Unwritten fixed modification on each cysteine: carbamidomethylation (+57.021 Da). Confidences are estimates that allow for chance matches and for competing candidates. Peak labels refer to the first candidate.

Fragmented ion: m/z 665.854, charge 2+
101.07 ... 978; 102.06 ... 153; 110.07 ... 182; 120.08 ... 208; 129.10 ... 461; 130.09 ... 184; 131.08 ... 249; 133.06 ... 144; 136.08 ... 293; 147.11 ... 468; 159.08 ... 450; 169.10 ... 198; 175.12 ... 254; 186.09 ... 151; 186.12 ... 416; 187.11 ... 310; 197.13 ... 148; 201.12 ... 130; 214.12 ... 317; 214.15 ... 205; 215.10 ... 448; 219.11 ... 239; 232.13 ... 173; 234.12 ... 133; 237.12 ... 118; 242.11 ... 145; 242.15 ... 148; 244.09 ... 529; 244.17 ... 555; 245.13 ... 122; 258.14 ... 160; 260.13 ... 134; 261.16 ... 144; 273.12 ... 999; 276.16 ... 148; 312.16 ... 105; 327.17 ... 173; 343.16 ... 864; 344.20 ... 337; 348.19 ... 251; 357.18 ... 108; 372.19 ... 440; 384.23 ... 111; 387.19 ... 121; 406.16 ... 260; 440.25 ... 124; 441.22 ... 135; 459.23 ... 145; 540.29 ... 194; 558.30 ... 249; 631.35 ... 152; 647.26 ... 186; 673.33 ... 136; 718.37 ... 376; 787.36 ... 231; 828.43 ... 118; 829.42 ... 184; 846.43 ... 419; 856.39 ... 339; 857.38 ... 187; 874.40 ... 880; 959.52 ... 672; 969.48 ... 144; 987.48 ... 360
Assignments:
101.07 immonium Q
129.10 y1-H2O
130.09 y1-NH3
131.08 a2
147.11 y1
159.08 b2
244.17 y2
245.13 a3
273.12 b3
372.19 b4
384.23 y4-H2O
631.35 y6
718.37 y7
828.43 y8-H2O
846.43 y8
959.52 y9
Best match: SANVLQSTQGTPK
Estimated confidence: 99%
Other possibilities: -
Mods: none
Calculated monoisotopic mass: 1329.6888 Da
Intensity explained: 37%
Bonds covered: 8 of 12
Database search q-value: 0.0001
Source protein: ER membrane protein complex subunit 10 (CELE_Y43F8C.7, Q9XWP1)
Species: Caenorhabditis elegans
Observed mass: 1329.693 Da
Order not shown by the fragments: S1-A2, T8-T11

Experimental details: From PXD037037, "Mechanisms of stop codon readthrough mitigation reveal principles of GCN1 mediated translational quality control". The study covers Caenorhabditis elegans and Homo sapiens. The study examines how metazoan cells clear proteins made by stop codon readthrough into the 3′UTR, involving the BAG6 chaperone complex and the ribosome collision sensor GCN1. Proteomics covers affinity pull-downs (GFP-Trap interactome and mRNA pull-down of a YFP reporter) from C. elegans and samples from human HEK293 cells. Enzyme: trypsin. Note that the data were acquired on Q Exactive HF with HCD fragmentation.